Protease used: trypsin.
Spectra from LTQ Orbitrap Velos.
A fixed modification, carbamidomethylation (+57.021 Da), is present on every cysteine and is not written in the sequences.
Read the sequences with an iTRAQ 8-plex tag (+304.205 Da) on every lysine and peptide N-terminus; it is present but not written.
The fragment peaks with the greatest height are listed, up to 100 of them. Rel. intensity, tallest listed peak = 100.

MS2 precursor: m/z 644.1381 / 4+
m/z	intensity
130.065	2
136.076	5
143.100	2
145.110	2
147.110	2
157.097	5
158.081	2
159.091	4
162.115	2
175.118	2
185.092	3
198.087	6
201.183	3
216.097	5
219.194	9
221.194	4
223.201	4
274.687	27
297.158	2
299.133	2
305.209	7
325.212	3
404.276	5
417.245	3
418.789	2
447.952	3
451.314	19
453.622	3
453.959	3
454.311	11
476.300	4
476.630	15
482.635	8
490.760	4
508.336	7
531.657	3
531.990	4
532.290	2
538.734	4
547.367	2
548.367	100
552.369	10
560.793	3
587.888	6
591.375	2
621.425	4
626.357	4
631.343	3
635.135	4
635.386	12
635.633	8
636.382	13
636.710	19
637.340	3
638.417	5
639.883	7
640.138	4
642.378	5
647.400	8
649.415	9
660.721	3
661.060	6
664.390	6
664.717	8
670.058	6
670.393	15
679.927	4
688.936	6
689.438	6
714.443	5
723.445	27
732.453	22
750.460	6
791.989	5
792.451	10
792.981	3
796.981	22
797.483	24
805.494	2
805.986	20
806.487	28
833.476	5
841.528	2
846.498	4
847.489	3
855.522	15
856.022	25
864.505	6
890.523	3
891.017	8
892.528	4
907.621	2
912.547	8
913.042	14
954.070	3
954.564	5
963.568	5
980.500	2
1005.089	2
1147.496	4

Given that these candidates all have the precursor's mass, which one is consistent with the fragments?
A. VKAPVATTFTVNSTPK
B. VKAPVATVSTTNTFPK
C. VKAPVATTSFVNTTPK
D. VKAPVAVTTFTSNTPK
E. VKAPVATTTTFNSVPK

Chosen: C (VKAPVATTSFVNTTPK).

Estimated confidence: 0.99
Fragment annotation: y2 (548.367), b10++ M+1 (806.487), y2++ (274.687), b9-H2O++ (723.445), b11++ M+1 (856.022), b10-NH3++ (797.483), b9++ (732.453), b10-H2O++ (796.981), b10++ (805.986), y1 (451.314), b11++ (855.522), b12++ M+1 (913.042), b3++ (454.311), b5++ (552.369), y3 (649.415), b12++ (912.547), precursor-NH3++++ (639.883), whole tag (305.209), y5 (864.505), b8++ M+1 (689.438), b6++ (587.888), b8++ (688.936), y4 (750.460), internal NT-H2O (198.087), b13-NH3++ (954.564), b7++ (638.417), b1 (404.276), internal NT (216.097), y6 (963.568), y5-H2O (846.498), b8-H2O++ (679.927), precursor-NH3++++ M+1 (640.138), y3++ (325.212), y5-NH3 (847.489), b13-H2O++ (954.070), b3 (907.621), b14-NH3++ (1005.089), b2++ (418.789)